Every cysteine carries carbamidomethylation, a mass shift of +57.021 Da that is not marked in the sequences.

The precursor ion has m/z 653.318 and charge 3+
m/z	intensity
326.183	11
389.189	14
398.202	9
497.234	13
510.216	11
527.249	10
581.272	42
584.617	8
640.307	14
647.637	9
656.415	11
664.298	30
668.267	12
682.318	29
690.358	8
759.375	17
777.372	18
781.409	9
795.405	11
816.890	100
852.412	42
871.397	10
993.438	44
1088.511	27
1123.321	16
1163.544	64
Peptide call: HEGSVATIGITDHAQDHLG
Match confidence: high, 99%
Modified residues: none
Precursor neutral mass: 1956.932 Da
Fragment annotation:
mz,ion
326.183,y3
640.307,y6
777.372,y7
389.189,y7^2+
993.438,y9
1163.544,y11
581.272,b6
682.318,b7
795.405,b8
398.202,b8^2+
852.412,b9
759.375,b15^2+
816.890,b16^2+
1088.511,y10-18
664.298,b7-18
647.637,parent-17^3+

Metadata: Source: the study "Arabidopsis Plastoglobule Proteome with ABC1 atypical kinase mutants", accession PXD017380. Biological source: Arabidopsis thaliana. The digest was prepared with trypsin. Analysis was carried out on Q Exactive.